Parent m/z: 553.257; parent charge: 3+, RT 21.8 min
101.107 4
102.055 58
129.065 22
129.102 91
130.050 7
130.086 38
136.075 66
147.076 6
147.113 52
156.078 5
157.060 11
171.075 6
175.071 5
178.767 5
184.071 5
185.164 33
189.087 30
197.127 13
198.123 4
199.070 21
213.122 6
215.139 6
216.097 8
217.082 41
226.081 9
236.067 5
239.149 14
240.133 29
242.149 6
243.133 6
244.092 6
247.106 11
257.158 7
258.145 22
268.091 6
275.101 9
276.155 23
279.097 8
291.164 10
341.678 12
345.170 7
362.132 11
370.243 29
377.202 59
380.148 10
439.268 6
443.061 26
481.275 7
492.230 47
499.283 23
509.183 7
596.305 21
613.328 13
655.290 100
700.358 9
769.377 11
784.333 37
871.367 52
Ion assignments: 147.113: y1 +K, 276.155: y2 +E, 377.202: y3 +T, 492.230: y4 +D, 655.290: y5 +Y, 784.333: y6 +E, 871.367: y7 +S, 257.158: b2 +KQ, 370.243: b3 +I, 499.283: b4 +E, 613.328: b5 +N, 700.358: b6 +S, 129.102: y1-H2O, 130.086: y1-NH3, 258.145: y2-H2O, 239.149: b2-H2O, 240.133: b2-NH3, 481.275: b4-H2O, 596.305: b5-NH3, 341.678: b6-H2O++, 769.377: b7-H2O, 101.107: a1, 147.076: SS-CO internal, 157.060: SS-H2O internal, 175.071: SS internal, 189.087: SE-CO internal, 199.070: SE-H2O internal, 215.139: IE-CO internal, 216.097: EN-CO internal, 217.082: SE internal, 226.081: EN-H2O internal, 242.149: QI internal, 243.133: IE internal, 244.092: EN internal, 279.097: YD internal, 509.183: EYDT internal, 102.055: immonium E, 136.075: immonium Y
Peptide: KQIENSSSEYDTEK (prob. 99%)
Formula: C68H108N18O30
Theoretical neutral mass: 1656.7479 Da
Matched intensity: 83%
Bonds covered: 12 of 13
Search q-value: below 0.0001
Source protein: Chaperonin GroEL (groEL, A0AA87TFM2)
Residues: 350-363
Neutral mass: 1656.749 Da
Residues whose order the peaks leave open: K1-Q2

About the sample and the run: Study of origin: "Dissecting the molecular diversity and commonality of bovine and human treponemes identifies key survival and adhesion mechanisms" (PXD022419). Recorded for this sample: material: cell pellet. Digest: trypsin. Analysis was carried out on Q Exactive.